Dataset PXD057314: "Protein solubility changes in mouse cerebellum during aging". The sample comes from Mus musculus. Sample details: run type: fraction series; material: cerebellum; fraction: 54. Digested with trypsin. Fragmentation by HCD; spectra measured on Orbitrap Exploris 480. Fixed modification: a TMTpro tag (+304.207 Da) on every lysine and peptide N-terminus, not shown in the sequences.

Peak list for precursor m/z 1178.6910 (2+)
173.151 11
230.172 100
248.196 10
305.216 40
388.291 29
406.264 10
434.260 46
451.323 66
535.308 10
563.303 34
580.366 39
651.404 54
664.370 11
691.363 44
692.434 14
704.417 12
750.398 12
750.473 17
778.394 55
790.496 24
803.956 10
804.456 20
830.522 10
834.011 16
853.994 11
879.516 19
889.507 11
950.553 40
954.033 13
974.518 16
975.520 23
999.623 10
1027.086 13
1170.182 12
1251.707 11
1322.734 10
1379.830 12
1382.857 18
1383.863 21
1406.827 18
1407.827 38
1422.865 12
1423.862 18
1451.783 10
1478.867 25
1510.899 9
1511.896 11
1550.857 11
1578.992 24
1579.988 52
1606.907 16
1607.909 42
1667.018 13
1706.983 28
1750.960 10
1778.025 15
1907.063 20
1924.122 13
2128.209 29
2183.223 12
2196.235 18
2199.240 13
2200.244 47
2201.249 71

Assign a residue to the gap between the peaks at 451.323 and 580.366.
The peaks are 129.043 apart, matching glutamate (E) with residue mass 129.043.

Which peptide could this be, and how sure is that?
EEQSPVKAEVAEK (confidence 99%)

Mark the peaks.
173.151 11 ?
230.172 100 ?
248.196 10 ?
305.216 40 cleaved tag
388.291 29 ?
406.264 10 a1
434.260 46 b1
451.323 66 y1
535.308 10 a2
563.303 34 b2
580.366 39 y2
651.404 54 y3
664.370 11 ?
691.363 44 b3
692.434 14 ?
704.417 12 ?
750.398 12 a4
750.473 17 y4
778.394 55 b4
790.496 24 ?
803.956 10 b9++
804.456 20 b9++ M+1
830.522 10 ?
834.011 16 ?
853.994 11 ?
879.516 19 y5
889.507 11 ?
950.553 40 y6
954.033 13 ?
974.518 16 b6
975.520 23 ?
999.623 10 ?
1027.086 13 ?
1170.182 12 p-NH3++
1251.707 11 ?
1322.734 10 ?
1379.830 12 ?
1382.857 18 y7
1383.863 21 y7 M+1
1406.827 18 b7
1407.827 38 ?
1422.865 12 ?
1423.862 18 ?
1451.783 10 ?
1478.867 25 ?
1510.899 9 ?
1511.896 11 ?
1550.857 11 ?
1578.992 24 y9
1579.988 52 ?
1606.907 16 b9
1607.909 42 ?
1667.018 13 ?
1706.983 28 ?
1750.960 10 ?
1778.025 15 ?
1907.063 20 ?
1924.122 13 ?
2128.209 29 ?
2183.223 12 ?
2196.235 18 ?
2199.240 13 ?
2200.244 47 ?
2201.249 71 ?

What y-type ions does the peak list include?
y1, y2, y3, y4, y5, y6, y7 and y9.

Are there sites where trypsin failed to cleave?
1; cleavage was missed after K7.